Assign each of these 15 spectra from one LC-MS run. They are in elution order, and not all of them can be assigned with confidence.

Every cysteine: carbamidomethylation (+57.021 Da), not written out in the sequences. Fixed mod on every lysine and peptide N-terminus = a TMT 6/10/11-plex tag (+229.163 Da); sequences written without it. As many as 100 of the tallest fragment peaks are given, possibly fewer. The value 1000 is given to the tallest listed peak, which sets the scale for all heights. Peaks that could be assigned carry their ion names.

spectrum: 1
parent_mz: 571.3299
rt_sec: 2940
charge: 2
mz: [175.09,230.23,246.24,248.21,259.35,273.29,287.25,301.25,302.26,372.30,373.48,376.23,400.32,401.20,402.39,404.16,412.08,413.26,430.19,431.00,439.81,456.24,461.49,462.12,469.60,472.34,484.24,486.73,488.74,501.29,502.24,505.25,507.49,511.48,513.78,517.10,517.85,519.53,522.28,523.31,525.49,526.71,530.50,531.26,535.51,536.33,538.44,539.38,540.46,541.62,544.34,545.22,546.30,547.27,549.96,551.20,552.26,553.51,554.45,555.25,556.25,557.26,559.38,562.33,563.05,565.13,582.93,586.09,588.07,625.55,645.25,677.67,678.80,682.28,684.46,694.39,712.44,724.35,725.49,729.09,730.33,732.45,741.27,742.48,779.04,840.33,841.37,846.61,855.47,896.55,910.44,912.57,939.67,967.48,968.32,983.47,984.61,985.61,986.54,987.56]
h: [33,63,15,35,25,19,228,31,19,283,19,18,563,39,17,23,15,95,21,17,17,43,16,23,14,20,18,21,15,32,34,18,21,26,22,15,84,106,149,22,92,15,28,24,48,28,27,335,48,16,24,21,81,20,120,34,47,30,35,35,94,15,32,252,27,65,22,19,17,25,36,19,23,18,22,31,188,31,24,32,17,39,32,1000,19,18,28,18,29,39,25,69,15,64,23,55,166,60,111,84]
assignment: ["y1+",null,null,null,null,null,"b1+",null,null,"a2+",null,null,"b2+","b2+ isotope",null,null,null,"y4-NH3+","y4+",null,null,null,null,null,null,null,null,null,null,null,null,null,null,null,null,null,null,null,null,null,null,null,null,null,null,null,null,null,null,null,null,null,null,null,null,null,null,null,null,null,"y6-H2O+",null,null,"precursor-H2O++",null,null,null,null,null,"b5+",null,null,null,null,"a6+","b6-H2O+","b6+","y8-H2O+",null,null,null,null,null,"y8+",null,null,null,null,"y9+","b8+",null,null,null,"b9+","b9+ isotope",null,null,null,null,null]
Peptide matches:
1. GIPAGSPSAR | 0.85

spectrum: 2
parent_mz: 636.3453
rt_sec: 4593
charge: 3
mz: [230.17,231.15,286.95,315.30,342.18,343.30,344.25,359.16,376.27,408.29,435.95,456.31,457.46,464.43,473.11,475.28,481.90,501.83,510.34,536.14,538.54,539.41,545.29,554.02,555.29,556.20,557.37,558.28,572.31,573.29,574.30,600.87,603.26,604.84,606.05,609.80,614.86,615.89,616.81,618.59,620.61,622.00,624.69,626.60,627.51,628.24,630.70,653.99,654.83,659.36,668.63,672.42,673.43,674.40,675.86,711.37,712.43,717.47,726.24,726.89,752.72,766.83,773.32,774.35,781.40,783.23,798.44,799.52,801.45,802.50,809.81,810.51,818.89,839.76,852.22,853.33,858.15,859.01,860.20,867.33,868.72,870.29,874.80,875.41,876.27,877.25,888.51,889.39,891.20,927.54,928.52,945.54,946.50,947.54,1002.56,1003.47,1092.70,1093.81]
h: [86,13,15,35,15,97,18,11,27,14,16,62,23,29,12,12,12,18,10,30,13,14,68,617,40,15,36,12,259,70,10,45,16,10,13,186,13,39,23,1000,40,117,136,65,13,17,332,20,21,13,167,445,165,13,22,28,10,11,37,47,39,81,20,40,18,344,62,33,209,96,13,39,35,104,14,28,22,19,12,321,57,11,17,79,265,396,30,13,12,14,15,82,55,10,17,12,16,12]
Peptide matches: no reliable match

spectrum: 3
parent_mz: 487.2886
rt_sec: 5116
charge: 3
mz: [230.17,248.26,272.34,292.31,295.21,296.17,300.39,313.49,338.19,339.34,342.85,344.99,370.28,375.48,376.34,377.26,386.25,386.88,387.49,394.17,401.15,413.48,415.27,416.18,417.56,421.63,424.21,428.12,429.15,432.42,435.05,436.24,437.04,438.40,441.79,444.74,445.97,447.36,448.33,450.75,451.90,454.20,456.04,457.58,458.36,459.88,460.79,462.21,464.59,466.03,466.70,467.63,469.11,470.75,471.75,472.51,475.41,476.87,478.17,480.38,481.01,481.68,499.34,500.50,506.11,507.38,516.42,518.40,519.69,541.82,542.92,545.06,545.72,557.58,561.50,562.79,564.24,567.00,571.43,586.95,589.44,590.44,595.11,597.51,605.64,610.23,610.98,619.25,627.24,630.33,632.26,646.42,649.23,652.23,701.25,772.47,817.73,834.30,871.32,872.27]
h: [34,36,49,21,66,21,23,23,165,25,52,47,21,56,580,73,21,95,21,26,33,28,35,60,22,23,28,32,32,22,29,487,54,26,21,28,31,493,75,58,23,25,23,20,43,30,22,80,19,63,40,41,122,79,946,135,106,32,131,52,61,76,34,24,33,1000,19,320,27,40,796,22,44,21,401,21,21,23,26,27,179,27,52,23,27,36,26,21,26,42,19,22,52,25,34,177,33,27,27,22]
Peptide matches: no peptide assigned

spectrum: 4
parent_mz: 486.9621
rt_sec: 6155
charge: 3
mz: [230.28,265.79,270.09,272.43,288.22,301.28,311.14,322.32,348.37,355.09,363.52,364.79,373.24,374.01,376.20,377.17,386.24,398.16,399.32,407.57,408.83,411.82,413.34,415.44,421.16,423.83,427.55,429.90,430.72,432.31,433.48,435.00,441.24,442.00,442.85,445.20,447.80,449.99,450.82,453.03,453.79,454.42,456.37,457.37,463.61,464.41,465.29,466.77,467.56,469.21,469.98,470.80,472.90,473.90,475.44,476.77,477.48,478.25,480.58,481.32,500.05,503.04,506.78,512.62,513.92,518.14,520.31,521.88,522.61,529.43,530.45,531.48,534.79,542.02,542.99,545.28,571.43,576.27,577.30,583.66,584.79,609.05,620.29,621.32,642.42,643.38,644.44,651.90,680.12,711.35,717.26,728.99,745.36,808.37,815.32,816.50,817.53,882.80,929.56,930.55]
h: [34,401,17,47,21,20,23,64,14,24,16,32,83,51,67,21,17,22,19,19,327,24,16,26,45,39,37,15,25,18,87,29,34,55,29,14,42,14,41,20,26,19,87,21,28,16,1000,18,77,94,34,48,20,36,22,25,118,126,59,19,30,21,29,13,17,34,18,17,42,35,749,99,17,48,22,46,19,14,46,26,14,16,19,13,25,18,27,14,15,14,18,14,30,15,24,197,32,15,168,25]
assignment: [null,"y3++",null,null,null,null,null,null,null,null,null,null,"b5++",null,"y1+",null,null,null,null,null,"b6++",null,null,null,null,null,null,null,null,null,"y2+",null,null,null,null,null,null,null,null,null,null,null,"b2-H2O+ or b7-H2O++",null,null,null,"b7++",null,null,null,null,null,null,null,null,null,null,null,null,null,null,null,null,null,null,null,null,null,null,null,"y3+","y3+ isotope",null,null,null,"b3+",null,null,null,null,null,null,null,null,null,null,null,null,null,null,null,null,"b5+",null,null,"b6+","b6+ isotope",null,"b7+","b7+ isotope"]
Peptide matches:
1. FPAEAALPGK | 0.98

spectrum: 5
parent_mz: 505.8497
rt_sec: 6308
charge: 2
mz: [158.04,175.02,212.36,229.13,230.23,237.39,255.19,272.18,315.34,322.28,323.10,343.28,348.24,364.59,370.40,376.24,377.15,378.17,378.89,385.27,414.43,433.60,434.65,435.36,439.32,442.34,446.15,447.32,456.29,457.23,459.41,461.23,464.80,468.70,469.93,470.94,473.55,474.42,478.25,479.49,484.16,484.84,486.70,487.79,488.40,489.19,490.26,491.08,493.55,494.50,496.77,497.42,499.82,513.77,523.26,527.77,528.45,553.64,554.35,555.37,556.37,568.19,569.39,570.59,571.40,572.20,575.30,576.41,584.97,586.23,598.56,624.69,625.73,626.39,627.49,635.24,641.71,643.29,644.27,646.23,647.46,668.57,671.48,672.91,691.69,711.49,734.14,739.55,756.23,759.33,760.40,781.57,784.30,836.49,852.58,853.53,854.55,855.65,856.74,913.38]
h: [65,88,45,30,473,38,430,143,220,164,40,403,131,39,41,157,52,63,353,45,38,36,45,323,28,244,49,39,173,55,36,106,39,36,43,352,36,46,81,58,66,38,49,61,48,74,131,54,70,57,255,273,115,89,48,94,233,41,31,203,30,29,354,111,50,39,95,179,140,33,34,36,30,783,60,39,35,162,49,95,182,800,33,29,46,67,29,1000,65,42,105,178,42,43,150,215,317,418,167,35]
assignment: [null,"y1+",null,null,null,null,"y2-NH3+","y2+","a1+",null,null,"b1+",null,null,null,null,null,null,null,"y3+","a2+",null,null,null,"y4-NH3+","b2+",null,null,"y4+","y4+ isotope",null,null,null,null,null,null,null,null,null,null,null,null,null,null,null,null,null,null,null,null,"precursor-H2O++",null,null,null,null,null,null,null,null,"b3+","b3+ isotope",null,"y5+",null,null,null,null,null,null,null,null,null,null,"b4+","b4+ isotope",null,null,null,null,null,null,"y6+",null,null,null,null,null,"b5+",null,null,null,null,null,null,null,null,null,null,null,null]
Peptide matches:
1. IVLAIPR | 0.45
2. LVLALPR | 0.45
I/L variants: identical fragment masses.

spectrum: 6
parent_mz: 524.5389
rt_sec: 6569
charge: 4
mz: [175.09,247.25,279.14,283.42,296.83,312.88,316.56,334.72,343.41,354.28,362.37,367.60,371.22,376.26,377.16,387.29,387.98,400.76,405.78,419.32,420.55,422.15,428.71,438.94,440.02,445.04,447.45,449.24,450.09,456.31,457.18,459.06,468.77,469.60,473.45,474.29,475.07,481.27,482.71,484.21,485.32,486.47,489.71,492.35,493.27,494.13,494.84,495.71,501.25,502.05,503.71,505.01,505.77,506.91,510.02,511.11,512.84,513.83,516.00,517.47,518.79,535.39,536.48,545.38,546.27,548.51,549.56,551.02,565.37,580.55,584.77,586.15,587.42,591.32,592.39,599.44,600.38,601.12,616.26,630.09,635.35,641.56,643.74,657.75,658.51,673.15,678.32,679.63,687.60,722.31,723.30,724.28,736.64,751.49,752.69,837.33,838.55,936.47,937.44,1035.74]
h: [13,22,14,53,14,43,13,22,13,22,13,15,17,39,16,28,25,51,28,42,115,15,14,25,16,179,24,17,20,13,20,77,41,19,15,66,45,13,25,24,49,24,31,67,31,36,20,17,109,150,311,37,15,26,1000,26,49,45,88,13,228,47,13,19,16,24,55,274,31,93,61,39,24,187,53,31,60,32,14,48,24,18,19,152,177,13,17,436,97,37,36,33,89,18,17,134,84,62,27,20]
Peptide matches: no confident match

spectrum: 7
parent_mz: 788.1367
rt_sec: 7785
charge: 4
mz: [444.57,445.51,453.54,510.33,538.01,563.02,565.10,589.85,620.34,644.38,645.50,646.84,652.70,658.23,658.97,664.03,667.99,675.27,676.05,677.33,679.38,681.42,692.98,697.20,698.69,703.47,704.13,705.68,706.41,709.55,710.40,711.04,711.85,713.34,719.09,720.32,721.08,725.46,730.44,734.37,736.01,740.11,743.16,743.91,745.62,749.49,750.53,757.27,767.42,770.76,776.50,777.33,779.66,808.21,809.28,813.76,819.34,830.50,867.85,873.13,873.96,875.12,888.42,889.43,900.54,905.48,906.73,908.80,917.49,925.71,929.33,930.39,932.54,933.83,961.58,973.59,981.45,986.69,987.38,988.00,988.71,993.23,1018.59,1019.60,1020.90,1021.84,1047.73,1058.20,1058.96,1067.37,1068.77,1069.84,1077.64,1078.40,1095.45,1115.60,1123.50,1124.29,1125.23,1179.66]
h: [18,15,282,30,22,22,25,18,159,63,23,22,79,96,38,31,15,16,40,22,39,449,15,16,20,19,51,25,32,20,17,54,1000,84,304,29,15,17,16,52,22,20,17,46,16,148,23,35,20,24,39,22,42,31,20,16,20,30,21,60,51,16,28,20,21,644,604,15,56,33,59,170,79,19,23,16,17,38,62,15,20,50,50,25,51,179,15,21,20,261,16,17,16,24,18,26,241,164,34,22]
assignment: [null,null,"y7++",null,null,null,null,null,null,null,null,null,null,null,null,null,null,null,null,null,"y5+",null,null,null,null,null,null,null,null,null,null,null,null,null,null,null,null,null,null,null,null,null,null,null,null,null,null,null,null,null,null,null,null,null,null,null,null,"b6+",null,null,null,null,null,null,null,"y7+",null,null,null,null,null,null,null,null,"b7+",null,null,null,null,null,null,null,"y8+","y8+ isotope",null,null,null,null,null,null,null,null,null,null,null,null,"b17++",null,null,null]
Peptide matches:
1. ATISDLMLMQHCNLNCLPENYNLR | 0.95

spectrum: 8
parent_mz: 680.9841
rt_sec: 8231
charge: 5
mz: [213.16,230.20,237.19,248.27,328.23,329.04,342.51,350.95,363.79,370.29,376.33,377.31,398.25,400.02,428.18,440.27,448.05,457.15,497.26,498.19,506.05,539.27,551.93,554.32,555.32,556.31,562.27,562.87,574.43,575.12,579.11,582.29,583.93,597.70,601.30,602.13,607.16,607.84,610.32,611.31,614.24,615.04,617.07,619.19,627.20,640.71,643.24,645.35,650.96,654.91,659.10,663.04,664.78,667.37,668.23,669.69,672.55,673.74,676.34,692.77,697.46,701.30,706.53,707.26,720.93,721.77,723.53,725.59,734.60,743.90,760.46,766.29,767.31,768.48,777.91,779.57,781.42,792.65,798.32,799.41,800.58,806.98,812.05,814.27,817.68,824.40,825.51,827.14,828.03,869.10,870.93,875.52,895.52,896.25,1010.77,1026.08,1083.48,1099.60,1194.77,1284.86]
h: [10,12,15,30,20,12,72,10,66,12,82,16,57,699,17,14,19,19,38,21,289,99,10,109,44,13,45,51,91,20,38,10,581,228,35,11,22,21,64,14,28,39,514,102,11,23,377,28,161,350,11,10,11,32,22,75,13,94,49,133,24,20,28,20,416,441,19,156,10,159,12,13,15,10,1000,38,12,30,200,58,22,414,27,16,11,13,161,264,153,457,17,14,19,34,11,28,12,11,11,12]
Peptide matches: no reliable match

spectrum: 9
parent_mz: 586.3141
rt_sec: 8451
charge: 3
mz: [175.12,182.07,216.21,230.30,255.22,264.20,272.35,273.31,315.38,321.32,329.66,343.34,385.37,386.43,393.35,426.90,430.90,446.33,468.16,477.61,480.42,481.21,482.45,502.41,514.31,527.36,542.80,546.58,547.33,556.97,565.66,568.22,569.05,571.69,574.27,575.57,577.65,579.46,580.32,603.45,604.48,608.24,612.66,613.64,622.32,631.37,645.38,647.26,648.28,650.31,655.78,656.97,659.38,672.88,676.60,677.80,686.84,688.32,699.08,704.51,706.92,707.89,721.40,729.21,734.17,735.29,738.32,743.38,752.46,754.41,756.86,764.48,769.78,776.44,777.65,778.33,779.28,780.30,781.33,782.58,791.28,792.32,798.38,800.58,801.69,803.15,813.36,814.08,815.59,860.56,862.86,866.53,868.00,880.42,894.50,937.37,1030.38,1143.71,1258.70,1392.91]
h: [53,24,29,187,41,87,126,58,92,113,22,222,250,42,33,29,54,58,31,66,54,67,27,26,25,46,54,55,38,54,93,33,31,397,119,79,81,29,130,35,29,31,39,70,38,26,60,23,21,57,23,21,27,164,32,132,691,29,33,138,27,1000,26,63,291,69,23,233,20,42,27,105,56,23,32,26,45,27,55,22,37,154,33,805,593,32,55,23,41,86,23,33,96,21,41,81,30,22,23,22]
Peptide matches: unassigned

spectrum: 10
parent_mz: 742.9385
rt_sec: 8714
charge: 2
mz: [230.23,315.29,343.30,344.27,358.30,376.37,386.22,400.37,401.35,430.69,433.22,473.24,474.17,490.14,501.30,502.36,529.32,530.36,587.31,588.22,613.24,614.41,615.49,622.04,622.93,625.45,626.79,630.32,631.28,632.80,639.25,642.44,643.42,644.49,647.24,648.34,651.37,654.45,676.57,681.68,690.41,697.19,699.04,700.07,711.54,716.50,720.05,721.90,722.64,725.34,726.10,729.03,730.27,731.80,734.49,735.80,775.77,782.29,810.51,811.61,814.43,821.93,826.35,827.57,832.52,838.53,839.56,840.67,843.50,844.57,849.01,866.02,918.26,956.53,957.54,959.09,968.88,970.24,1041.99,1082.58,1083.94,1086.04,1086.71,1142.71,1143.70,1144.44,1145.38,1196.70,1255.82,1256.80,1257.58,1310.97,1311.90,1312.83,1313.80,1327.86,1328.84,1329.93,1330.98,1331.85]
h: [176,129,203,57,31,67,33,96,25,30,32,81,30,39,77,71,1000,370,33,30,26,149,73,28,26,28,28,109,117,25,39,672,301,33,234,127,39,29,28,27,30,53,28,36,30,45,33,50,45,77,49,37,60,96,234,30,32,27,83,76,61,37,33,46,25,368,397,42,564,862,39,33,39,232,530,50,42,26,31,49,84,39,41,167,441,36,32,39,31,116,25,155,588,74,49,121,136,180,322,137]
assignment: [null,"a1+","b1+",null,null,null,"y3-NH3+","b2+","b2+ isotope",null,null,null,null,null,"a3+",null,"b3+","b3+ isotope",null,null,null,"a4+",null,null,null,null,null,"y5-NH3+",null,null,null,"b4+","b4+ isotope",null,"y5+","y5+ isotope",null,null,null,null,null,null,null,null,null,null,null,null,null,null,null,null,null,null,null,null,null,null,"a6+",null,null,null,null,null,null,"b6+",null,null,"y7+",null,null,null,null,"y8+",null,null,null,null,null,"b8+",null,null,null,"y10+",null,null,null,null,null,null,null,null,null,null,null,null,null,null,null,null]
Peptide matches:
1. LGEIPVPFLDR | 0.90

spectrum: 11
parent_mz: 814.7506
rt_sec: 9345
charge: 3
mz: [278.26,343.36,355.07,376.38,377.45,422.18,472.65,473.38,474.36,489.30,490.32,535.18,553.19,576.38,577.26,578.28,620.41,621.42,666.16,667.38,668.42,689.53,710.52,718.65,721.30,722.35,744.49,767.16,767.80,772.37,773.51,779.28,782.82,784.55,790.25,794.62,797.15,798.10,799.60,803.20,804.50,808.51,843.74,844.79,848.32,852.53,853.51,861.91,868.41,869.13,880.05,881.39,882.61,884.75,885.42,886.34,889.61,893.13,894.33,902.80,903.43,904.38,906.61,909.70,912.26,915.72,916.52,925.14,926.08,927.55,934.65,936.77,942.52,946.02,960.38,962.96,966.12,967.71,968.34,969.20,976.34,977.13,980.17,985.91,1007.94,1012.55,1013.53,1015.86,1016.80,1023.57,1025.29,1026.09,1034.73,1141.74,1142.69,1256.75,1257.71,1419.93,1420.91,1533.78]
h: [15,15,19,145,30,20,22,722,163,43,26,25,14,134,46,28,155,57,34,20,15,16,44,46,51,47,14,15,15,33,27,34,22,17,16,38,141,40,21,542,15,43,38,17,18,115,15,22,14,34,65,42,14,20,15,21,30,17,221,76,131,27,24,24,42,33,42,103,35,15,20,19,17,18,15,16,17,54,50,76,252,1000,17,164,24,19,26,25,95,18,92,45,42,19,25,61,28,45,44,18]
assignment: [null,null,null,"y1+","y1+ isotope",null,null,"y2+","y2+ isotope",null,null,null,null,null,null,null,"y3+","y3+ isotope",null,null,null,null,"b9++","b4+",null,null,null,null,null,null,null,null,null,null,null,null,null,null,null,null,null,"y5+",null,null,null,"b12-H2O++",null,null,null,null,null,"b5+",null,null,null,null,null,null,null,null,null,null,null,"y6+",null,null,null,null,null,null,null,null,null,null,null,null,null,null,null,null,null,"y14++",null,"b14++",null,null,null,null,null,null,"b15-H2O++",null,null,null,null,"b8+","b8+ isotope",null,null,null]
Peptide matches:
1. LFLDYMEDYNTSTFPK | 0.99

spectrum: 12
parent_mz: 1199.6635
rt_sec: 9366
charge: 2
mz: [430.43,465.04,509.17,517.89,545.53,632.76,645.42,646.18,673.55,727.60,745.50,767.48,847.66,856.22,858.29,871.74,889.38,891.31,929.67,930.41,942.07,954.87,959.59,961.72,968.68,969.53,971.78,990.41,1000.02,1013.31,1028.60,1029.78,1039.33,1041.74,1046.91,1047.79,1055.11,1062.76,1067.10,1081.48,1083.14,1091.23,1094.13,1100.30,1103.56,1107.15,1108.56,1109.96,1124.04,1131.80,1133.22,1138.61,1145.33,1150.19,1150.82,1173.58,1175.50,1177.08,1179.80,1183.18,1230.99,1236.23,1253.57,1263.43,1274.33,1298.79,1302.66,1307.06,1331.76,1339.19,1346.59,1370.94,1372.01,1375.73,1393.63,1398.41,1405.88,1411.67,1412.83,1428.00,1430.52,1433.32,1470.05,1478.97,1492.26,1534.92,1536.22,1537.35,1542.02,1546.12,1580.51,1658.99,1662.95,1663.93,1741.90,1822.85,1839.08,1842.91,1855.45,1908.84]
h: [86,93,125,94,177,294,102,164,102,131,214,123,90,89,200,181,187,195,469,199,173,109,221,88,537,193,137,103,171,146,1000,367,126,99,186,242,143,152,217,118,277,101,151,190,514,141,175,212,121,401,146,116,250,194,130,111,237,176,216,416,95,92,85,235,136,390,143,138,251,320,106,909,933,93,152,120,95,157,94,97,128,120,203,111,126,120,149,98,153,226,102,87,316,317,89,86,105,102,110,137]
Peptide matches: none found

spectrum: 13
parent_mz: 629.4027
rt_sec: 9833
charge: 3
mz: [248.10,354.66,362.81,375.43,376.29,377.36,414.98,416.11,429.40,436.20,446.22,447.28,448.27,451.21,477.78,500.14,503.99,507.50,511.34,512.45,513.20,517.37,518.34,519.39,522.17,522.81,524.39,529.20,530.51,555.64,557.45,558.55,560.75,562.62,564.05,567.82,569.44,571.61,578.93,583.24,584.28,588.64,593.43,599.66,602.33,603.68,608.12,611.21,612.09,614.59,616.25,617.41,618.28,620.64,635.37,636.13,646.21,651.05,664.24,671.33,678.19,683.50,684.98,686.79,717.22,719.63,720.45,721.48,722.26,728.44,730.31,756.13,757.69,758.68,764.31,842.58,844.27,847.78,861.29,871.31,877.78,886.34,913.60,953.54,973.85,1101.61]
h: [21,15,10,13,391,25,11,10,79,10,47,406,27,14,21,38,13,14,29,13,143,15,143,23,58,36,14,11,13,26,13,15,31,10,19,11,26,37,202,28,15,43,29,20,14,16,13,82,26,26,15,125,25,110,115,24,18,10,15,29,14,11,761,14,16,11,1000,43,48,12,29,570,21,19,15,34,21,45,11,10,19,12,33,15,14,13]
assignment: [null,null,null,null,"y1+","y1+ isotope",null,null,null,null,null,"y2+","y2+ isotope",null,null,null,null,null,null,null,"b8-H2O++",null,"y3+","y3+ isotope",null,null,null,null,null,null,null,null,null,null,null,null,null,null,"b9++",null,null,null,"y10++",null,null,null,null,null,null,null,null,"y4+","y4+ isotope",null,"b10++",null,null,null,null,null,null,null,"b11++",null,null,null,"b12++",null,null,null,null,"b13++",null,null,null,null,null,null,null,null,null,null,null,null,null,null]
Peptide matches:
1. LQMVGITALLVAAK | 0.99

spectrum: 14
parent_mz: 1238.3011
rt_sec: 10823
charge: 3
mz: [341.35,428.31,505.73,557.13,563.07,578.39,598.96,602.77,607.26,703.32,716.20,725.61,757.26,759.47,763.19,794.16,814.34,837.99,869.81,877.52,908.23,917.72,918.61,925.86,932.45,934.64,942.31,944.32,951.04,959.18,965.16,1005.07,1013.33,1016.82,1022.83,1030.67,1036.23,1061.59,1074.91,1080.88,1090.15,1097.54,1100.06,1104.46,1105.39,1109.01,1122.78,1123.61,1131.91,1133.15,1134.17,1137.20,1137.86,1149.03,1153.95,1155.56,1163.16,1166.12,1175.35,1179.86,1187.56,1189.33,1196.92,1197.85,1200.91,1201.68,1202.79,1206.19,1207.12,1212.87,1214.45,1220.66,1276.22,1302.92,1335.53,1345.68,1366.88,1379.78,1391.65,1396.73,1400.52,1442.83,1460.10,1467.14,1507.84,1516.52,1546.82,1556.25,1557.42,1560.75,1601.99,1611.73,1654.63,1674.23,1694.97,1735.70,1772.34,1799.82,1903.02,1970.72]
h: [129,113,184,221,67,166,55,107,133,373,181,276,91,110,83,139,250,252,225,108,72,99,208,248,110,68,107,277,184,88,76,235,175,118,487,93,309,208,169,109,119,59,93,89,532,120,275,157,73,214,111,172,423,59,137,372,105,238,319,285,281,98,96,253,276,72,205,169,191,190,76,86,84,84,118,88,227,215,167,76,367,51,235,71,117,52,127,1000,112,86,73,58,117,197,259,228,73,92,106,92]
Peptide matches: no reliable match

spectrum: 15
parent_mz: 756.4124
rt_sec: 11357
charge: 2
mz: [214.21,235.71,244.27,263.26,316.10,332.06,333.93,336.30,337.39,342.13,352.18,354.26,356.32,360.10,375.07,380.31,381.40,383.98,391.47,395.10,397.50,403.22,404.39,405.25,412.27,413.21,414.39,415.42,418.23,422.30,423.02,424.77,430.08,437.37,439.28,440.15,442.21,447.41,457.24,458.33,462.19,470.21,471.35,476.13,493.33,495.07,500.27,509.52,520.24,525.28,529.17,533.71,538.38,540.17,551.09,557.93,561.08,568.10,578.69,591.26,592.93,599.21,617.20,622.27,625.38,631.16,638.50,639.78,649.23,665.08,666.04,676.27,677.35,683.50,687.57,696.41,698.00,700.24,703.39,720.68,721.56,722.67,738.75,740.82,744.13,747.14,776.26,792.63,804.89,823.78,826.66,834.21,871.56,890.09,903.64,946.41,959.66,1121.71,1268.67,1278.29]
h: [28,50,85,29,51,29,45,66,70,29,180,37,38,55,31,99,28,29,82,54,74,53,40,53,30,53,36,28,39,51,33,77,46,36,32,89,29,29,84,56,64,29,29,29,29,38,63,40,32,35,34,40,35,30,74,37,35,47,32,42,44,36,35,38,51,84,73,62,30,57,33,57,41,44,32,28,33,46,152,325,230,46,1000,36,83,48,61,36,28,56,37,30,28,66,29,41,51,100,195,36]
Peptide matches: none found

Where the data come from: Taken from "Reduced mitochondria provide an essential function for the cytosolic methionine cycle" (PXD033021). Organism(s): Paratrimastix pyriformis. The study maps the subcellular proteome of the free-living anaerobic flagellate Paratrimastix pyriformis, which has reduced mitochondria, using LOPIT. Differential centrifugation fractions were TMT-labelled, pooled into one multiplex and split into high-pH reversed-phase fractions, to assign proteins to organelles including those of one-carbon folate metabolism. Experimental condition: material: cells; tmt channels: differential centrifugation subcellular fractions (LOPIT). Enzymatic digestion was performed using trypsin. Mass spectrometer: Orbitrap Fusion. Fragmentation method: CID. Fragment masses are of low resolution, good to about 0.5 m/z.